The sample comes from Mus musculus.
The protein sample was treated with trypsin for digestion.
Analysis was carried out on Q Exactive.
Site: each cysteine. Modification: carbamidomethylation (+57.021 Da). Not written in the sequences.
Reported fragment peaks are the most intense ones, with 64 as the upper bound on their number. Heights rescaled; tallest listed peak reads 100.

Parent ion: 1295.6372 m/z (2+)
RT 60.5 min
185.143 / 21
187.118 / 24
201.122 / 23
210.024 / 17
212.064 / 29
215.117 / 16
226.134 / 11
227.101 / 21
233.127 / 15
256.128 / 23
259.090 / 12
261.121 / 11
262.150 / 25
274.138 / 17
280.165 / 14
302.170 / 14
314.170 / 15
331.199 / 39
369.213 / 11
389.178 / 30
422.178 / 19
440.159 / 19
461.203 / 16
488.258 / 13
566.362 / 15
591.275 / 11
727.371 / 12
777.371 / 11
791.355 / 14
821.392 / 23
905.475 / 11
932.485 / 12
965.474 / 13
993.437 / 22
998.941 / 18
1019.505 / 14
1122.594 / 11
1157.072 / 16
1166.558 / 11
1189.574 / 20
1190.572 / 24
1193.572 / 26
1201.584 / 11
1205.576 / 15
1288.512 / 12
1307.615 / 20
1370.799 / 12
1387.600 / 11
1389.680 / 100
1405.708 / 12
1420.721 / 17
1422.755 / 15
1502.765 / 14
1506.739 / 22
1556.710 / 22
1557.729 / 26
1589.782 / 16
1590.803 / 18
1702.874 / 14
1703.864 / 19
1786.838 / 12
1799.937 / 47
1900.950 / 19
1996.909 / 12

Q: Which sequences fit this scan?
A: DVVM(ox)TQTPLSLPVSLGDQASISCR (prob. 0.99)

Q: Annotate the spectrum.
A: b3 = 314.170; y3 = 422.178; b4 = 461.203; b7 = 791.355; y7 = 821.392; y9 = 993.437; y11 = 1193.572; y13 = 1389.680; y14 = 1502.765; y15 = 1589.782; y16 = 1702.874; y16 13C = 1703.864; y17 = 1799.937; y18 = 1900.950

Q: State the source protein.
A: Ig kappa chain V-II region 26-10 (P01631), residues 1 to 24 (other genes whose proteins hold it: 2).

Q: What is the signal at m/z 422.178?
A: The peak at m/z 422.178 belongs to y3, i.e. the last 3 residues (SCR), charge 1+.

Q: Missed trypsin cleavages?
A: No.

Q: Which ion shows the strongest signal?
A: Ion: y13. m/z: 1389.680. Corresponds to the last 13 residues (PVSLGDQASISCR), charge 1+.